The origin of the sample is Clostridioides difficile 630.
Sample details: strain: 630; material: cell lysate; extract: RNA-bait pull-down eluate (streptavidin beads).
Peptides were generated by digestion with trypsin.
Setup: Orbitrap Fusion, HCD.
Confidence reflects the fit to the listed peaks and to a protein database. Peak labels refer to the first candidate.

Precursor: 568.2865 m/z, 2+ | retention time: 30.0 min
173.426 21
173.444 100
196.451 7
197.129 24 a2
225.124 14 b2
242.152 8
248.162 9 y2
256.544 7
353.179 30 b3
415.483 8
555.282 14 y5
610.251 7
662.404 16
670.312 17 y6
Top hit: [Gln->pyro-Glu]-QLQLDGYSTK
Confidence: confident
Close rivals: nothing close
Chemical formula: C50H78N12O18
Monoisotopic mass: 1134.5557 Da
Error: +2.4 ppm
Matched intensity: 38%
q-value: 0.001
From protein: DNA polymerase III subunit delta (CD630_24740, Q182G0)
Protein's organism: Clostridioides difficile